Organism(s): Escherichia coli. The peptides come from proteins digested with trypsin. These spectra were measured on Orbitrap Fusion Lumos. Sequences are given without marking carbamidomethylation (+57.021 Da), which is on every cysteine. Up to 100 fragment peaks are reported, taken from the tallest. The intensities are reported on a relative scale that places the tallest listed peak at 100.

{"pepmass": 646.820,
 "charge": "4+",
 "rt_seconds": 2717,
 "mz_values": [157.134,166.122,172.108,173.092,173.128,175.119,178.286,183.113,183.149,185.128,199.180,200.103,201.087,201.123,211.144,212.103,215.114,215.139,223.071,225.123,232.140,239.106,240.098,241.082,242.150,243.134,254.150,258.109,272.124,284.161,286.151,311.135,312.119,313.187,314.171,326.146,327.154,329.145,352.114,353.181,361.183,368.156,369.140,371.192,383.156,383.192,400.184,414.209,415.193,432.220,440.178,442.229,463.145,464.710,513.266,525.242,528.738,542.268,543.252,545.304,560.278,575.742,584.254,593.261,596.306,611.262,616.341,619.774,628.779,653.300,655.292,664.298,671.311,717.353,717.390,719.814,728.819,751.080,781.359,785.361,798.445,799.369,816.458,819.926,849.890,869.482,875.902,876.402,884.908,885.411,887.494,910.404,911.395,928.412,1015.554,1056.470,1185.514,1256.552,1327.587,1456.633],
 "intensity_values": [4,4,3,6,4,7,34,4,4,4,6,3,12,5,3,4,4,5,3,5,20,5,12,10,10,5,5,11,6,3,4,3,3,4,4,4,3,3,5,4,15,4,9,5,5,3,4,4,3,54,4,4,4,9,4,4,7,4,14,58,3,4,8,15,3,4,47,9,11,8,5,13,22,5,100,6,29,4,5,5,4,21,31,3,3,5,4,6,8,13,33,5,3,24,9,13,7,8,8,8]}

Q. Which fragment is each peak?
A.
y1	175.119
y2	232.140
y3	361.183
y4	432.220
y5	545.304
y6	616.341
y7	717.390
y8	816.458
y9	887.494
y10	1015.554
b2	286.151
b3	414.209
b4	543.252
b5	671.311
b6	799.369
b6++	400.184
b7	928.412
b7++	464.710
b8	1056.470
b8++	528.738
b9	1185.514
b9++	593.261
b10	1256.552
b10++	628.779
b11	1327.587
b11++	664.298
b12	1456.633
b12++	728.819
b13++	785.361
b15++	884.908
y2-NH3	215.114
y4-NH3	415.193
y8-H2O	798.445
y9-H2O	869.482
y16-H2O++	819.926
b4-H2O	525.242
b5-H2O	653.300
b5-H2O++	327.154
b6-H2O	781.359
b7-H2O	910.404
b9-H2O++	584.254
b10-H2O++	619.774
b11-H2O++	655.292
b12-H2O++	719.814
b15-H2O++	875.902
b15-NH3++	876.402
internal AI-CO	157.134
internal QA-CO	172.108
internal TA	173.092
internal VT-CO	173.128
internal VT-H2O	183.113
internal AI	185.128
internal QA	200.103
internal EA	201.087
internal VT	201.123
internal EL-CO	215.139
internal EL-H2O	225.123
internal QE-H2O	240.098
internal LQ	242.150
internal EL	243.134
internal QE	258.109
internal EAA	272.124
internal QEA-H2O	311.135
internal LQA	313.187
internal AEL	314.171
internal QEA	329.145
internal ELQ-H2O	353.181
internal ELQ	371.192
internal AELQ	442.229
internal RQEQ	542.268
b15++ iso1	885.411

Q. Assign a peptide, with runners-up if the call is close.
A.
1. ERQEQQEQEAAELQAVTAIAEGR (99%)

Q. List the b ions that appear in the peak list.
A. b2, b3, b4, b5, b6, b7, b8, b9, b10, b11, b12, b13 and b15.

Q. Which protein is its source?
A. DNA-directed RNA polymerase subunit omega (rpoZ, P0A802), residues 68 to 90.